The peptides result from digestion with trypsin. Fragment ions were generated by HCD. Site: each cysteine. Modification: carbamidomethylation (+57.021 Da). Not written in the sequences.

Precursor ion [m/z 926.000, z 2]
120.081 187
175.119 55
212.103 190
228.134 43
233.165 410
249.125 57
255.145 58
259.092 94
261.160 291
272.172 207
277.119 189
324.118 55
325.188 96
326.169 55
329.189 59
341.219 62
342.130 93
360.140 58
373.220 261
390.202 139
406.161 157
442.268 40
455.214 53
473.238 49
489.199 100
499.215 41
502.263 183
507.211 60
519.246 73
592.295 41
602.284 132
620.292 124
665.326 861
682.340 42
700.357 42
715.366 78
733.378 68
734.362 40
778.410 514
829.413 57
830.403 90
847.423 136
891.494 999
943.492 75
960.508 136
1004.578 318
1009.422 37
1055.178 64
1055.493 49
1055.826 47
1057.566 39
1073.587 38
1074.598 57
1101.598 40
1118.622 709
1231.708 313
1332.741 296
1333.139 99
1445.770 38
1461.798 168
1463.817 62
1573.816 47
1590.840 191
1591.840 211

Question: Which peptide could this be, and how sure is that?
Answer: IFEETLNILIYETPR
Probability correct: 0.99
Close rivals: -

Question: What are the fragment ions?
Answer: 120.081 [imm. F], 175.119 [y1], 228.134 [internal-LN], 233.165 [a2], 249.125 [internal-FE-CO], 255.145 [y2-NH3], 259.092 [internal-EE], 261.160 [b2], 272.172 [y2], 277.119 [internal-FE], 341.219 [internal-LNI], 342.130 [internal-EET-H2O], 360.140 [internal-EET], 373.220 [y3], 390.202 [b3], 406.161 [internal-FEE], 442.268 [internal-TLNI], 502.263 [y4], 507.211 [internal-FEET], 519.246 [b4], 592.295 [a5], 602.284 [b5-H2O], 620.292 [b5], 665.326 [y5], 715.366 [b6-H2O], 733.378 [b6], 778.410 [y6], 829.413 [b7-H2O], 847.423 [b7], 891.494 [y7], 960.508 [b8], 1004.578 [y8], 1073.587 [b9], 1101.598 [y9-NH3], 1118.622 [y9], 1231.708 [y10], 1461.798 [y12], 1573.816 [y13-NH3], 1590.840 [y13], 1591.840 [y13+i]

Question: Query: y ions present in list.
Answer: y1, y2, y3, y4, y5, y6, y7, y8, y9, y10, y12 and y13.